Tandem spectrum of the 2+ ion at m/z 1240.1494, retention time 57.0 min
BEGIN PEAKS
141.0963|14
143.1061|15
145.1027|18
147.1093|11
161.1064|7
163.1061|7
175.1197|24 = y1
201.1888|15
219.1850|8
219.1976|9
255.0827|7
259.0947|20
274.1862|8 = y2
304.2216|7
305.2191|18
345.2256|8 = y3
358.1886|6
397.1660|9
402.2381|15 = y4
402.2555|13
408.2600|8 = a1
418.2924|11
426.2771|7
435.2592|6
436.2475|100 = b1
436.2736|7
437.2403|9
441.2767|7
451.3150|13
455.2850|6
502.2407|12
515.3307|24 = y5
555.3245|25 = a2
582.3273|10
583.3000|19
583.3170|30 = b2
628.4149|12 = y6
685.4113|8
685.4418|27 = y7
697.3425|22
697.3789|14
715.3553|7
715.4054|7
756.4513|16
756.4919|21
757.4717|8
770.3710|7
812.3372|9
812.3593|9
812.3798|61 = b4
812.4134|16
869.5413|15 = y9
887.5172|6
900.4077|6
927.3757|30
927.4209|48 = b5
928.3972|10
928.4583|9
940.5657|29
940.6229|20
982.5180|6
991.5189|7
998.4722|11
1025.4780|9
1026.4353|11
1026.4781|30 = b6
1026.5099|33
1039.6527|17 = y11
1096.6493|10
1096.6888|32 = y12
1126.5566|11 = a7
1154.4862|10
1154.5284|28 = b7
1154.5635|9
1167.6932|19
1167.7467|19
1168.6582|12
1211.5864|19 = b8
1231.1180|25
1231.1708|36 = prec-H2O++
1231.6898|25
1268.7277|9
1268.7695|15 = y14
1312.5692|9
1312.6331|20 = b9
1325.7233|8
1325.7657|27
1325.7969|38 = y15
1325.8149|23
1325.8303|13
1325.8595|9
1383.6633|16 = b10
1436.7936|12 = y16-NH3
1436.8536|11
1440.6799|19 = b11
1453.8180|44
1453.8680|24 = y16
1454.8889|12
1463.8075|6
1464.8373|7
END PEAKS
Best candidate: [iTRAQ8plex]-MFNDDVQGTAGVAIAGLLGAVR (99%)
Calculated mass: 2478.3207 Da
Precursor mass error: -14.7 ppm
Matched intensity: 44%
Backbone bonds with an ion: 18 of 21
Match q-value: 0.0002
Observed mass: 2478.284 Da
Order taken from the database: N3-D4, V12-A13, I14-A15

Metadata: Species of origin: Arachis hypogaea. Sample details: run type: fraction series; material: shell; extract: high-pH reversed-phase peptide fraction; itraq channels: mixed treatment conditions. Peptides were produced with trypsin as the protease. These spectra were measured on TripleTOF 5600.